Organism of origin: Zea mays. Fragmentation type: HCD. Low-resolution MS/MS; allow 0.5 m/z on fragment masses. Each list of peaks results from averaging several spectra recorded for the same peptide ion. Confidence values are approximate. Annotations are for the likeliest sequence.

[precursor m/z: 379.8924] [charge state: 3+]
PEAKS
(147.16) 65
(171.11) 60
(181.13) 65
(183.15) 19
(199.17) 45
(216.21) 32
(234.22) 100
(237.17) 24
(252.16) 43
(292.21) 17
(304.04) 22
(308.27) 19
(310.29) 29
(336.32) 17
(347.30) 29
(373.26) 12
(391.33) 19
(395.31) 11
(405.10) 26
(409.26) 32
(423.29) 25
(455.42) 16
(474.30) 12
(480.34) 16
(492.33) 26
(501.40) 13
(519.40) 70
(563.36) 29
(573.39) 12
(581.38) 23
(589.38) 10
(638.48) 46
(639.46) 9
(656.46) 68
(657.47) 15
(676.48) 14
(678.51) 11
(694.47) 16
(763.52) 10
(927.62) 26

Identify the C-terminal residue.
Lysine, symbol K.

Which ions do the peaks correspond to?
147.16 -> y1, 234.22 -> y2, 347.30 -> y3, 519.40 -> y5, 656.46 -> y6, 927.62 -> y9, 310.29 -> b6++, 216.21 -> y2-H2O, 501.40 -> y5-H2O, 455.42 -> y9-H2O++, 657.47 -> y6 isotope

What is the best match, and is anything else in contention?
#1 LPTAVHTALSK - 99%